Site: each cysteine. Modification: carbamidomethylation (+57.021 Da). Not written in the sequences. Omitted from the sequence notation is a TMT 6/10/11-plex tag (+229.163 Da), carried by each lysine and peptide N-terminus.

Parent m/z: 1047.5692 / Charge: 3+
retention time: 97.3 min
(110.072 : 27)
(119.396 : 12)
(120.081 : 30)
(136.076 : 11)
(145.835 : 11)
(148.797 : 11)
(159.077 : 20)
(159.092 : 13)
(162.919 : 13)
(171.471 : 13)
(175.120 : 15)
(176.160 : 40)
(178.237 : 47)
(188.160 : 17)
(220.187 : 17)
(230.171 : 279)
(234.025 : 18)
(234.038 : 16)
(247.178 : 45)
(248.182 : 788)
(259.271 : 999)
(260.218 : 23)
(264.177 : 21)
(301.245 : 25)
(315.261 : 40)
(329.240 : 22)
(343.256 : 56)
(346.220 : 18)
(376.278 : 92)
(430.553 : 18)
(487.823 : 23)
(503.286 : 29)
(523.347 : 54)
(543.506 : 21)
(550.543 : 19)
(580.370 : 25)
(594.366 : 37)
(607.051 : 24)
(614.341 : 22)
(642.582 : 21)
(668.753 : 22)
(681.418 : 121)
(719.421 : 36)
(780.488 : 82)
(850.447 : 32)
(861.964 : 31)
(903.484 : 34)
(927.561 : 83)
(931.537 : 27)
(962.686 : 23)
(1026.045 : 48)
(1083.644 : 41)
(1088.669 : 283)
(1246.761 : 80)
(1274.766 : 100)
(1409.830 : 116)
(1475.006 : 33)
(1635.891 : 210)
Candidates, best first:
1. ICLKDVSYM[Oxidation]DSTGLGVFVGTFK (confident, 98%)
Modifications: oxidation on M9 | Precursor mass error: -1.5 ppm | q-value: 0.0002 | Observed mass: 3139.686 Da | Order not shown by the fragments: L3-D5, M9-D10, S11-L14, G15-V16, G19-T20
Fragment annotation:
mz,ion
120.081,imm. F
136.076,imm. Y
230.171,intact tag
315.261,a1
343.256,b1
376.278,y1
503.286,b2
523.347,y2
594.366,b6²⁺
681.418,y4
719.421,b8²⁺
780.488,y5
850.447,b10²⁺
927.561,y6
1083.644,y8
1088.669,b5
1246.761,a7
1274.766,b7
1635.891,b10-CH4SO

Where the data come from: Taxon: Bacillus subtilis PY79. The sample: strain: PY79; material: mature spores; extract: high pH reversed-phase peptide fraction; fraction: 8. The digest was prepared with trypsin. Spectrometer: Orbitrap Fusion.